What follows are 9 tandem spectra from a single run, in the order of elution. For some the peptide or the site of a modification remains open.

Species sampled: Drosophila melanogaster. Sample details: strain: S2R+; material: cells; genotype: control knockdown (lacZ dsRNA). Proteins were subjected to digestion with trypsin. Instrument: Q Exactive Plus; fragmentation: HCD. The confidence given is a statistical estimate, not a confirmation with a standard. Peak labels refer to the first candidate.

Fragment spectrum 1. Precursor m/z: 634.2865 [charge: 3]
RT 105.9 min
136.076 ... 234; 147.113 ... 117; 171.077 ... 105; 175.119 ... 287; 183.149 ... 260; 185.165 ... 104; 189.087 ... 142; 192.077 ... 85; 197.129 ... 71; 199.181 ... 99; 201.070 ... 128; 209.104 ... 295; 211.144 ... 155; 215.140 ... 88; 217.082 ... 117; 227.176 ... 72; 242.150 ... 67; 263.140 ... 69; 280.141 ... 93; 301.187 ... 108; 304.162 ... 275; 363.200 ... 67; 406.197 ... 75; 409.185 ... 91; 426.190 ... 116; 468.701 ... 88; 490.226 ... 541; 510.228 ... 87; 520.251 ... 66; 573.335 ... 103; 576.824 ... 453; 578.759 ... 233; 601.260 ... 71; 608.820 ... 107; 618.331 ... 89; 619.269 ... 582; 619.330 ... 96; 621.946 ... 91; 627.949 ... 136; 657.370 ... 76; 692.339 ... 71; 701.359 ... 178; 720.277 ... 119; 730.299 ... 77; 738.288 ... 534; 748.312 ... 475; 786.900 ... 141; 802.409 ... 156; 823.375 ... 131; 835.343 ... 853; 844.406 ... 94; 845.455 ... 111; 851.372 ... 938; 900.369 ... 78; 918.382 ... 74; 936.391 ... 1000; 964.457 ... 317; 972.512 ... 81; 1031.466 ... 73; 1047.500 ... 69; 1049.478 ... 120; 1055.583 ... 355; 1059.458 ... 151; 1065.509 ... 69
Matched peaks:
- 171.077: int(TS-H2O)
- 175.119: y1
- 189.087: int(TS)
- 197.129: int(LT-H2O)
- 199.181: int(LL-CO)
- 209.104: b2
- 215.140: int(LT)
- 217.082: int(SE)
- 227.176: int(LL)
- 280.141: b3
- 304.162: y2
- 409.185: b4
- 426.190: b7++
- 468.701: y8++
- 490.226: y4
- 510.228: b5
- 601.260: y5-H2O
- 619.269: y5
- 627.949: precursor-H2O+++
- 720.277: b6-H2O
- 730.299: y6-H2O
- 738.288: b6
- 748.312: y6
- 823.375: a7
- 835.343: y7
- 851.372: b7
- 918.382: y8-H2O
- 936.391: y8
- 964.457: b8
- 1031.466: y9-H2O
- 1047.500: b9-H2O
- 1049.478: y9
- 1065.509: b9
Peptide call: AHAETC(+125.05)LLTSEEGEER isolated at M+1
Posterior probability: 99%
Alternative assignments: n/a
Formula: C77H122N22O32S

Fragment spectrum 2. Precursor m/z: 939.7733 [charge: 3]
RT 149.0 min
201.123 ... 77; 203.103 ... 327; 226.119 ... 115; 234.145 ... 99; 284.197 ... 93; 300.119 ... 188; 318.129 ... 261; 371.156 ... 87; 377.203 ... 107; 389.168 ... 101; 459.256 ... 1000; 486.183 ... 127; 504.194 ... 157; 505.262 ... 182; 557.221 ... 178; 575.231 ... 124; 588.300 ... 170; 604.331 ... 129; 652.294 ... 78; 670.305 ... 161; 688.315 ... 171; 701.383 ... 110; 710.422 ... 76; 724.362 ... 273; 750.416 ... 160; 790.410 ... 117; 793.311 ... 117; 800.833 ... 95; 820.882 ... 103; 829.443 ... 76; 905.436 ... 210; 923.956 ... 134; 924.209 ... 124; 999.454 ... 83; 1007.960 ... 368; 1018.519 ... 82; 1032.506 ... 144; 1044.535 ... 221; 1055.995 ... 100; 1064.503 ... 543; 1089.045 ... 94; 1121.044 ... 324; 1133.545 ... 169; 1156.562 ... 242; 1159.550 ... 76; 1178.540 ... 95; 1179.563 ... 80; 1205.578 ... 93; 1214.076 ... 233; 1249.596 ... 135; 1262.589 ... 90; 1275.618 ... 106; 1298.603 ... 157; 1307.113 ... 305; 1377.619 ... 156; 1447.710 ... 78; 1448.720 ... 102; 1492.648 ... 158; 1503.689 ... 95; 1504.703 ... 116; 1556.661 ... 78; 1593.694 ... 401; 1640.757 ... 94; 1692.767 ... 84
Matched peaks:
- 203.103: b2
- 226.119: int(PQ)
- 234.145: y2
- 300.119: b3-H2O
- 318.129: b3
- 371.156: b4-H2O
- 389.168: b4
- 459.256: y4
- 486.183: b5-H2O
- 504.194: b5
- 557.221: b6-H2O
- 575.231: b6
- 588.300: y5
- 670.305: b7-H2O
- 688.315: b7
- 701.383: y6
- 820.882: y15++
- 829.443: y7
- 999.454: y18-NH3++
- 1007.960: y18++
- 1032.506: y19-CH4SO++
- 1044.535: y10
- 1055.995: y19-NH3++
- 1064.503: y19++
- 1089.045: y20-CH4SO++
- 1121.044: y20++
- 1156.562: y21++
- 1159.550: y11
- 1214.076: y22++
- 1249.596: y23++
- 1298.603: y24-NH3++
- 1307.113: y24++
- 1503.689: y14
- 1504.703: y14 isotope
- 1640.757: y15
Peptide call: TTDADALINM(+15.99)LHTNEDGSAQLEPQSK isolated at M+2
Posterior probability: 99%
Alternative assignments: n/a
Formula: C115H187N33O47S

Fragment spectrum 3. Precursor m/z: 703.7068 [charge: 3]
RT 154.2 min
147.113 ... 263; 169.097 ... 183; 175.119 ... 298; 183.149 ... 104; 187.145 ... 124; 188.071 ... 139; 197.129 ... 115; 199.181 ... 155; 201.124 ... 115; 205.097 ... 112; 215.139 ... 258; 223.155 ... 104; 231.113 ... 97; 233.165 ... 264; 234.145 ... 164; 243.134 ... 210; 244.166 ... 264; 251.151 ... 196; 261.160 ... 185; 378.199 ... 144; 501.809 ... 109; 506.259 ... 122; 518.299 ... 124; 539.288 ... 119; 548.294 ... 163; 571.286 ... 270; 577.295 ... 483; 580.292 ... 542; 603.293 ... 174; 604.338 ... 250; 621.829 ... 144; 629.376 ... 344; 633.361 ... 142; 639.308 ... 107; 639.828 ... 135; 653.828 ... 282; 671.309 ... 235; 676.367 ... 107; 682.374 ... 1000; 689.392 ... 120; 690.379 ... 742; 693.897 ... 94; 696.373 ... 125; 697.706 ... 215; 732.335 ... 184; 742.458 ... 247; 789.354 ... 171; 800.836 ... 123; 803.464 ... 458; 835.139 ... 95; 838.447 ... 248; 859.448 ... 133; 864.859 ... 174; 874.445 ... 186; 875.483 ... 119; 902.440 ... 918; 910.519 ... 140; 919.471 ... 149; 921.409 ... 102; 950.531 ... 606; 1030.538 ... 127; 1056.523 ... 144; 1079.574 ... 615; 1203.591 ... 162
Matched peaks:
- 147.113: y1
- 201.124: int(TV)
- 233.165: int(FI-CO)
- 234.145: y2
- 261.160: int(FI)
- 378.199: y4
- 506.259: y5
- 518.299: int(LKEF)
- 571.286: b10-H2O++
- 577.295: y6
- 580.292: b10++
- 603.293: b5
- 604.338: y11++
- 653.828: b11++
- 682.374: precursor-CH4SO+++
- 689.392: y13++
- 690.379: y7
- 697.706: precursor-H2O+++
- 732.335: b6
- 789.354: b7
- 803.464: y8
- 838.447: b8-CH4SO
- 874.445: a8
- 902.440: b8
- 950.531: y9
- 1030.538: b9
- 1079.574: y10
Peptide call: (+42.01)-RGM(+15.99)TVEGLKEFIIAQGSSK
Posterior probability: 50%
Alternative assignments: n/a

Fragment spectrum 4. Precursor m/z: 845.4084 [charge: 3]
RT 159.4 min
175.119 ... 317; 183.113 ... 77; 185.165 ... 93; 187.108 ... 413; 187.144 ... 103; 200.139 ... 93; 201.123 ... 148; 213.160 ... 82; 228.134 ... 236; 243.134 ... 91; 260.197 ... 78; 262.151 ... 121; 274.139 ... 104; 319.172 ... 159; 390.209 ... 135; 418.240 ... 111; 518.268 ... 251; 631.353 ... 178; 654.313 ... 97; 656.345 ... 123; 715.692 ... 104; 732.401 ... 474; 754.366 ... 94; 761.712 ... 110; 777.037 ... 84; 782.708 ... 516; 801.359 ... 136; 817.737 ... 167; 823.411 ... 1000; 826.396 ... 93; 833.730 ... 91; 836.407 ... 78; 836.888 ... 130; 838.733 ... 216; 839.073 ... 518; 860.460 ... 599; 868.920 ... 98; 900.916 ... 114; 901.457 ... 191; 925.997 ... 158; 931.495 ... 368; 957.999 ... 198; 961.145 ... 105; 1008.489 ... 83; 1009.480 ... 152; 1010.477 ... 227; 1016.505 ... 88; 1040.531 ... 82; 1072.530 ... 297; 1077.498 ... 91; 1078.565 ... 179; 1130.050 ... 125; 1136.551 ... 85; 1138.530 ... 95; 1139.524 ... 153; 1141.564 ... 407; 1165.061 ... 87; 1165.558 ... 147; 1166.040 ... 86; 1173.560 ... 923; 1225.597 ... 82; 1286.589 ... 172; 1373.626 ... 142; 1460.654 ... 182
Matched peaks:
- 175.119: y1
- 187.108: b2
- 262.151: y2
- 274.139: b3
- 390.209: y3
- 518.268: y4
- 631.353: y5
- 654.313: b11++
- 732.401: y6
- 782.708: y19+++
- 801.359: b13++
- 823.411: y13++
- 836.888: b14++
- 838.733: precursor-H2O+++
- 839.073: precursor-NH3+++
- 860.460: y7
- 900.916: b15++
- 901.457: y14++
- 925.997: y15-CH4SO++
- 931.495: y8
- 957.999: y15++
- 1040.531: y17-CH4SO++
- 1072.530: y17++
- 1078.565: y9
- 1130.050: y18++
- 1141.564: y19-CH4SO++
- 1165.061: y19-NH3++
- 1165.558: y19-NH3++ isotope
- 1173.560: y19++
- 1225.597: y10
Peptide call: SVSDNDIRKYEM(+15.99)FAQTLQQSR isolated at M+2
Posterior probability: 99%
Alternative assignments: n/a
Formula: C106H170N32O38S

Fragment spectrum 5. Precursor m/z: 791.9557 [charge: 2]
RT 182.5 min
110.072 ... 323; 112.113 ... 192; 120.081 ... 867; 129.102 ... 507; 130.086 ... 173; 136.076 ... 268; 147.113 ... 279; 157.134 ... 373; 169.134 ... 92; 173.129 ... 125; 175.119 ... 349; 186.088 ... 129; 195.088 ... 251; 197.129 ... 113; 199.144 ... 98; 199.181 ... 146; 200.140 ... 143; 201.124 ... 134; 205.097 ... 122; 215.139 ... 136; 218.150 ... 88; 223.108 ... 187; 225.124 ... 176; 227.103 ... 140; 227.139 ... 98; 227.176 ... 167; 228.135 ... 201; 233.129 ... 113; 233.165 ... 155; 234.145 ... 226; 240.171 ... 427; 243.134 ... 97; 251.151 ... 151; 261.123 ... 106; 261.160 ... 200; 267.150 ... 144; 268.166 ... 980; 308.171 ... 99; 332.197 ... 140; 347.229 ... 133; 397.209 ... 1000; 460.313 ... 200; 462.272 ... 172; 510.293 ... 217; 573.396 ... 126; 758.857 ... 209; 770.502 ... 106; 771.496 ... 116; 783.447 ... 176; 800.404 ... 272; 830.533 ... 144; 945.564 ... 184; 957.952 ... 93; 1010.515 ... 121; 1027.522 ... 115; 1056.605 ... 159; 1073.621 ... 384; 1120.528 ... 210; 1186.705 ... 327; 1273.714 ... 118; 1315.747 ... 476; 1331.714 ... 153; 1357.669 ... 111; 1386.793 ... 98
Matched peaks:
- 112.113: a1
- 129.102: y1-H2O
- 130.086: y1-NH3
- 147.113: y1
- 173.129: int(LS-CO)
- 199.181: int(IL-CO)
- 201.124: int(LS)
- 215.139: int(EI-CO)
- 225.124: int(EI-H2O)
- 227.176: int(IL)
- 234.145: y2
- 240.171: a2
- 243.134: int(EI)
- 268.166: b2
- 347.229: y3
- 397.209: b3
- 460.313: y4
- 510.293: b4
- 573.396: y5
- 783.447: precursor-NH3++
- 830.533: y8
- 945.564: y9
- 1010.515: b9
- 1073.621: y10
- 1186.705: y11
- 1315.747: y12
Peptide call: (+26.02)-IQEIQDTGVILLSK
Posterior probability: 90%
Alternative assignments: n/a

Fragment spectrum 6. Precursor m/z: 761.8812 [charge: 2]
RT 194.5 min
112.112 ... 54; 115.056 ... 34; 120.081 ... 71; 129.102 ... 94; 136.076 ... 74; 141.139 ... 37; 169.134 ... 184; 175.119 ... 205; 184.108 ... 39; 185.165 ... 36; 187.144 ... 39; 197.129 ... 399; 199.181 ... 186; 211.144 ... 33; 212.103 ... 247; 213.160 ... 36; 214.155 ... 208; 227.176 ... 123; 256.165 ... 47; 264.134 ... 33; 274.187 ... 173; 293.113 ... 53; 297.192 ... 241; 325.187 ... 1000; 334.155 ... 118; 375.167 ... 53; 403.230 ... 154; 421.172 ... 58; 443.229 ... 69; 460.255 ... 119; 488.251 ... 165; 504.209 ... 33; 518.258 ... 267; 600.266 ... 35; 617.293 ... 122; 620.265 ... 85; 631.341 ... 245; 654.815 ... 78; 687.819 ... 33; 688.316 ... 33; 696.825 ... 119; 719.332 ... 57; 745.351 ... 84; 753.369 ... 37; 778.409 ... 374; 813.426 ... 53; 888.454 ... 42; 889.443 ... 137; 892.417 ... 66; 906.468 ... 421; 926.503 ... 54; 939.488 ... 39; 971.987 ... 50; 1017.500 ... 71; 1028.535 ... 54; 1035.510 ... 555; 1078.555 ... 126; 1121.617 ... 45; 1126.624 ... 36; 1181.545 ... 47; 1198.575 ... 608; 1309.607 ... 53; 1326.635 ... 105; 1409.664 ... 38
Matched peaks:
- 112.112: a1
- 120.081: Imm-F
- 136.076: Imm-Y
- 169.134: a2
- 175.119: y1
- 197.129: b2
- 274.187: y2
- 293.113: int(YE)
- 297.192: a3
- 325.187: b3
- 403.230: y3
- 421.172: int(QYE)
- 460.255: a4
- 488.251: b4
- 518.258: y4
- 600.266: b5-NH3
- 617.293: b5
- 631.341: y5
- 654.815: y10-H2O++
- 745.351: b6
- 753.369: precursor-NH3++
- 778.409: y6
- 888.454: y7-H2O
- 889.443: y7-NH3
- 892.417: b7
- 906.468: y7
- 1017.500: y8-H2O
- 1035.510: y8
- 1181.545: y9-NH3
- 1198.575: y9
- 1309.607: y10-NH3
- 1326.635: y10
Peptide call: (+26.02)-IGQYEQFLDEVR
Posterior probability: 90%
Alternative assignments: n/a

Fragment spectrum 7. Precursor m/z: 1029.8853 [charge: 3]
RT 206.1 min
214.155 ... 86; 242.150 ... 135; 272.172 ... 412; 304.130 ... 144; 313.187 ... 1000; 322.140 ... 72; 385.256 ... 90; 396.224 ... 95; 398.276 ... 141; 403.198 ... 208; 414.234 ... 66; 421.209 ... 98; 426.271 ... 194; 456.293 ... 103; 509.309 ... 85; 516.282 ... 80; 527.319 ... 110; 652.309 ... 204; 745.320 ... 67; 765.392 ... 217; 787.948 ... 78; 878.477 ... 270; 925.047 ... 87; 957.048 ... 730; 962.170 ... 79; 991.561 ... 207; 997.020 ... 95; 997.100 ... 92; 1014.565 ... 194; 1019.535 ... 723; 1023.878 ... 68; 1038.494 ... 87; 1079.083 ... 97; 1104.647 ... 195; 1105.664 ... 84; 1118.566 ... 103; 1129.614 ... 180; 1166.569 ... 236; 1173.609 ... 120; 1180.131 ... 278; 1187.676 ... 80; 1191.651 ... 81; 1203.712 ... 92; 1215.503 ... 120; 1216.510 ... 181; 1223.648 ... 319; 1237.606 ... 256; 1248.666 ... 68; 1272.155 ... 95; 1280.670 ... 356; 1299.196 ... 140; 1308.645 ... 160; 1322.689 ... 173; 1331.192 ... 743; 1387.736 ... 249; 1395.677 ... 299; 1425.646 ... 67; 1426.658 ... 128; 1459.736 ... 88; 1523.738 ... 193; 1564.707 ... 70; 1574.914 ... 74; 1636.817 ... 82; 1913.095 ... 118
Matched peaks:
- 214.155: int(QI-CO)
- 242.150: int(QI)
- 313.187: b3
- 398.276: a4
- 414.234: int(AQIT)
- 426.271: b4
- 509.309: b5-H2O
- 527.319: b5
- 652.309: y5
- 765.392: y6
- 787.948: y13++
- 878.477: y7
- 925.047: y16-CH4SO++
- 957.048: y16++
- 991.561: y8
- 1014.565: y17++
- 1023.878: precursor-NH3+++
- 1079.083: y18++
- 1104.647: y9
- 1129.614: y19++
- 1180.131: y20++
- 1191.651: y21-CH4SO++
- 1203.712: y10
- 1223.648: y21++
- 1248.666: y22-CH4SO++
- 1272.155: y22-NH3++
- 1280.670: y22++
- 1299.196: y23-CH4SO++
- 1322.689: y23-NH3++
- 1331.192: y23++
- 1387.736: y24++
- 1913.095: y16
Peptide call: IAQITNSTTEDPQINEKVLLLLTM(+15.99)TQR isolated at M+1
Posterior probability: 99%
Alternative assignments: n/a
Formula: C132H228N36O46S

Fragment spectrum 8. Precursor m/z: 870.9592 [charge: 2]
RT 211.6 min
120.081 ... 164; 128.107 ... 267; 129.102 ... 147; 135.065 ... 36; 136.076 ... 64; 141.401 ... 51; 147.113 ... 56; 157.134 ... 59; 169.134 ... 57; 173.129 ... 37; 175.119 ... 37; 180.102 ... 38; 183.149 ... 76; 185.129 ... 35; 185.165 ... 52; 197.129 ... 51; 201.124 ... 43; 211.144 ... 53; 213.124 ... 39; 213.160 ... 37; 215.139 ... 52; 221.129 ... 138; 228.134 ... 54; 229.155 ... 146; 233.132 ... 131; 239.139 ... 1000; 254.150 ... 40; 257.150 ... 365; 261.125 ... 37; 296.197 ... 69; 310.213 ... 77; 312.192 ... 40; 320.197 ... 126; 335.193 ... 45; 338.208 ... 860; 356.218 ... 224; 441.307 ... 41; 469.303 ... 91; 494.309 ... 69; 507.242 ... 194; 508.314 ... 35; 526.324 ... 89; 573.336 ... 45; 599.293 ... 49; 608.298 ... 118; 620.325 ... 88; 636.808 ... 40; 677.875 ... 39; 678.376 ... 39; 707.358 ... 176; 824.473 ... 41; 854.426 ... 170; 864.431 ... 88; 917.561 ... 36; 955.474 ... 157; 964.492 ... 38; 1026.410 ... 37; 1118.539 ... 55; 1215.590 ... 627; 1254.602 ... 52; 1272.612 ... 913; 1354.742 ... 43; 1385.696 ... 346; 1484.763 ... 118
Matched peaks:
- 120.081: Imm-F
- 128.107: a1
- 129.102: y1-H2O
- 136.076: Imm-Y
- 147.113: y1
- 173.129: int(TV-CO)
- 185.165: int(VL-CO)
- 201.124: int(TV)
- 213.160: int(VL)
- 229.155: a2
- 239.139: b2-H2O
- 257.150: b2
- 261.125: int(PY)
- 335.193: y3
- 338.208: b3-H2O
- 356.218: b3
- 441.307: a4
- 469.303: b4
- 507.242: y5
- 508.314: b5-H2O
- 526.324: b5
- 599.293: y11-H2O++
- 608.298: y11++
- 620.325: y6
- 636.808: y12++
- 707.358: y7
- 854.426: y8
- 955.474: y9
- 1118.539: y10
- 1215.590: y11
- 1254.602: y12-H2O
- 1272.612: y12
- 1385.696: y13
- 1484.763: y14
Peptide call: (+42.01)-ITVLGPYTFSIGDTSK
Posterior probability: 65%
Alternative assignments: n/a

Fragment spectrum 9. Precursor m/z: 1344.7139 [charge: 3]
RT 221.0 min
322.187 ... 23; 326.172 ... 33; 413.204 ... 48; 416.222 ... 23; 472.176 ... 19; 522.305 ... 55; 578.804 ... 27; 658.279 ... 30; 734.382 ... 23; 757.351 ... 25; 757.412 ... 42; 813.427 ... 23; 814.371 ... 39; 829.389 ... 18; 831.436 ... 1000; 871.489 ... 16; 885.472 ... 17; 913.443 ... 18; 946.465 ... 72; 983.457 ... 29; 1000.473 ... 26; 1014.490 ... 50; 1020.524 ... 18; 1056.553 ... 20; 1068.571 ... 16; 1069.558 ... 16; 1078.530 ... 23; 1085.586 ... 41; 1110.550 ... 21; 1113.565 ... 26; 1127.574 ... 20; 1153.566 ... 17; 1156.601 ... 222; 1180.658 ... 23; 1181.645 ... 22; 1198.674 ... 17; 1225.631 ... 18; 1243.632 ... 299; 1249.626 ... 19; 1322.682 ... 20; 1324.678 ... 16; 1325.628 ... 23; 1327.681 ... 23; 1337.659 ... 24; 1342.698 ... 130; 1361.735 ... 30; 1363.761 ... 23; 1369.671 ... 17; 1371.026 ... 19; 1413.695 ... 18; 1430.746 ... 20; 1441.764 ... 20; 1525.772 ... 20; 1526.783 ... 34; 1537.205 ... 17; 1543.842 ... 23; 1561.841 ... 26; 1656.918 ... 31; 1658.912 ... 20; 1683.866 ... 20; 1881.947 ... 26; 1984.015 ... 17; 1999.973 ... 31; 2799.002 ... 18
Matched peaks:
- 322.187: y2
- 326.172: int(PLD)
- 413.204: int(SPLD)
- 416.222: y7++
- 472.176: int(NDQN)
- 522.305: y4
- 578.804: y10++
- 734.382: y6
- 757.412: b7
- 813.427: y7-H2O
- 831.436: y7
- 946.465: y8
- 1068.571: b10-NH3
- 1078.530: y20++
- 1085.586: b10
- 1156.601: y10
- 1180.658: b11-H2O
- 1181.645: b11-NH3
- 1198.674: b11
- 1225.631: y11-H2O
- 1243.632: y11
- 1324.678: y12-H2O
- 1342.698: y12
- 1361.735: b12
- 1430.746: b13-H2O
- 1441.764: y13
- 1543.842: b14-H2O
- 1561.841: b14
- 1656.918: b15-H2O
- 1683.866: y15
- 1999.973: y18
Peptide call: LVESTNILNTLYSIISLGVSNDQNVVSPLDPPDSLFR isolated at M+2
Posterior probability: 90%
Alternative assignments: n/a
Formula: C179H289N45O60